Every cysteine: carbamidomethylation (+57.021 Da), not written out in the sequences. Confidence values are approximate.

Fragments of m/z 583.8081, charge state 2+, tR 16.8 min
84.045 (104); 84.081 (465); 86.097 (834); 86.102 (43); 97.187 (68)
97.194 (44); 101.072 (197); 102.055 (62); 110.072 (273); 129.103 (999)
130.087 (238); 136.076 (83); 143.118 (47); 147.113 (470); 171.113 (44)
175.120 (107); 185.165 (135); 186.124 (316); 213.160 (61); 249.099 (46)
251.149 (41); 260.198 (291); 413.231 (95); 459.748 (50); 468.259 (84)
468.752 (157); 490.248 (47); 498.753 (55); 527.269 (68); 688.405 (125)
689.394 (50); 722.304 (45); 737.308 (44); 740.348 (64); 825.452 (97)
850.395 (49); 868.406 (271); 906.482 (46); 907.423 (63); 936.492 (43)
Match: LGKGASYDDIK (99%)
Molecular formula: C51H83N13O18 | Calculated monoisotopic mass: 1165.5979 Da | Intensity explained: 69% | Bond coverage: 7 of 10 | Protein: Glyceraldehyde-3-phosphate dehydrogenase (H8YU84) | Precursor neutral mass: 1165.602 Da | Order not fixed by the main ion series: G4-A5, S6-Y7
Fragment assignments:
84.045 (104) <?>; 84.081 (465) <imm(K-NH3)>; 86.097 (834) <imm(L/I)>; 86.102 (43) <?>; 97.187 (68) <?>
97.194 (44) <?>; 101.072 (197) <?>; 102.055 (62) <?>; 110.072 (273) <?>; 129.103 (999) <y1-H2O>
130.087 (238) <y1-NH3>; 136.076 (83) <imm(Y)>; 143.118 (47) <a2>; 147.113 (470) <y1>; 171.113 (44) <b2>
175.120 (107) <?>; 185.165 (135) <?>; 186.124 (316) <internal GK>; 213.160 (61) <?>; 249.099 (46) <?>
251.149 (41) <?>; 260.198 (291) <y2>; 413.231 (95) <?>; 459.748 (50) <?>; 468.259 (84) <?>
468.752 (157) <?>; 490.248 (47) <y4>; 498.753 (55) <y9++>; 527.269 (68) <y10++>; 688.405 (125) <?>
689.394 (50) <?>; 722.304 (45) <?>; 737.308 (44) <?>; 740.348 (64) <y6>; 825.452 (97) <?>
850.395 (49) <y8-H2O>; 868.406 (271) <y8>; 906.482 (46) <?>; 907.423 (63) <b9>; 936.492 (43) <?>

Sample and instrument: Recorded for this sample: material: dried whole insect powder. Proteolysis was carried out with trypsin. Acquisition was done on Q Exactive HF.